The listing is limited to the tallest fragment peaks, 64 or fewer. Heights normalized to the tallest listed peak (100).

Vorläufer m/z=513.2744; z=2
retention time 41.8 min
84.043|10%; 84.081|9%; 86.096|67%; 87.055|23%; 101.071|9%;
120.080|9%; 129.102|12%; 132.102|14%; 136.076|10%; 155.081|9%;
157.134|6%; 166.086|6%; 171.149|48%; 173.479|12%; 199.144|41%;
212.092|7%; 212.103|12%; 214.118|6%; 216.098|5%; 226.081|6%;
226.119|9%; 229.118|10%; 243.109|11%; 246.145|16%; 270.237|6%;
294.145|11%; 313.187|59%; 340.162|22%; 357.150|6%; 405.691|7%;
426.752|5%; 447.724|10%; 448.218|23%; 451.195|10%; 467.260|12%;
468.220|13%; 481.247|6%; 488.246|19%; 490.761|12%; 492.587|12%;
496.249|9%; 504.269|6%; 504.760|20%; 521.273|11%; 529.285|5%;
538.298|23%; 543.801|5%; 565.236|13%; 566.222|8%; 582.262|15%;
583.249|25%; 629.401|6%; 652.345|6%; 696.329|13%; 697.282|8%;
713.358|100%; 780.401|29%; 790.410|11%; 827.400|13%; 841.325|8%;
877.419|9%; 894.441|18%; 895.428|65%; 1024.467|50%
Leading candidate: VVNPGANQNL
Posterior probability: 99%
Not ruled out: none close
Elemental formula: C43H72N14O15 | Monoisotopic mass: 1024.5302 Da | Intensity explained: 63% | Bonds covered: 7 of 9 | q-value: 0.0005 | From protein: Homocysteine-responsive endoplasmic reticulum-resident ubiquitin-like domain member 1 protein (HERPUD1, Q15011) | Residues: 235-244 | Species: Homo sapiens | Precursor neutral mass: 1024.534 Da | Residues the ladder does not order: P4-G5
Fragment ions: {"y1": 132.102, "y2": 246.145, "y4": 488.246, "y7": 713.358, "y8": 827.400, "b2": 199.144, "b3": 313.187, "b5": 467.260, "b6": 538.298, "b7": 652.345, "b8": 780.401, "b9": 894.441, "y2-NH3": 229.118, "y7-NH3": 696.329, "b6-NH3": 521.273, "b9-NH3": 877.419, "a2": 171.149, "prec-H2O 2+": 504.269, "prec-NH3 2+": 504.760, "int(PG)": 155.081, "int(NP)": 212.103, "int(VN)": 214.118, "int(PGA)": 226.119, "int(NQ)": 243.109, "int(NPGA)": 340.162, "int(NQN)": 357.150, "int(PGANQ)": 468.220, "int(PGANQN)": 582.262, "Imm-Q-NH3": 84.043, "Imm-L/I": 86.096, "Imm-N": 87.055, "Imm-Q": 101.071}

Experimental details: Organism of origin: Homo sapiens. Recorded for this sample: run type: fraction series; strain: SK-N-MC expressing HLA-A*02:01; material: cells; health: Ewing sarcoma; treatment: untreated; extract: HLA class I peptides (bb7.2 immunoprecipitation); fraction: 1. Digestion protocol: none (no protease). The instrument in this experiment was Orbitrap Fusion.